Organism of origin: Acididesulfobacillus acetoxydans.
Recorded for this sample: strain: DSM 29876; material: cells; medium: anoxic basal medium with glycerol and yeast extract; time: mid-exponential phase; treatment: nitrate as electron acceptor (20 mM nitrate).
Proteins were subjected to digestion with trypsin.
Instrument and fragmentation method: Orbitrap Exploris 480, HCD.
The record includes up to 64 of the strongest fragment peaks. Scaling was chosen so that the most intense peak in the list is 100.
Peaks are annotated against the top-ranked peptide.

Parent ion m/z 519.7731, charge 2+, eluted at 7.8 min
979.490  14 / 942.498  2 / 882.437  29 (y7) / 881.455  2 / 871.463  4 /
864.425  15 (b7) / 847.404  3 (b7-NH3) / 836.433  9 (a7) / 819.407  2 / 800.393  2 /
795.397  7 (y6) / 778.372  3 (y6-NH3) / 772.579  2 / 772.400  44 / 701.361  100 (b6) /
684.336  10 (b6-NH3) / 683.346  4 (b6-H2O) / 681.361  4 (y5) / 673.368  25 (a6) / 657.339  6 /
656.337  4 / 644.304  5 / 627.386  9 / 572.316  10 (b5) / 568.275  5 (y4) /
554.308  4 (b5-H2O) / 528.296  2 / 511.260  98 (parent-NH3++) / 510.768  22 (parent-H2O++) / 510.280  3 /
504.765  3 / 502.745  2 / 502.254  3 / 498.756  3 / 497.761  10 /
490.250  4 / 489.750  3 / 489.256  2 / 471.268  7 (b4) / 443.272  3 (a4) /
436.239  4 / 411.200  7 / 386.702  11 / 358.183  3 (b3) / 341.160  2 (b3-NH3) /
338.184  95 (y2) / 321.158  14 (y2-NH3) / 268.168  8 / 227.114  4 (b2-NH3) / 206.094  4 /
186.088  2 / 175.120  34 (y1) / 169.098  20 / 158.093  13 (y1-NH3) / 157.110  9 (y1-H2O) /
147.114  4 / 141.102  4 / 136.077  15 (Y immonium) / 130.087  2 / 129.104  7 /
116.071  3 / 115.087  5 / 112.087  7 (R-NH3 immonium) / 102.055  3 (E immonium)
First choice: RSNLTEYR
Assignment confidence: 0.99
Molecular formula: C43H71N15O15; Precursor error: +6.0 ppm; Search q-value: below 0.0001; Source protein: DNA gyrase subunit A (gyrA, A0A8S0Y1R4); Residues: 723-730; Organism: Acididesulfobacillus acetoxydans; Neutral mass: 1037.532 Da; Residues the ladder does not order: none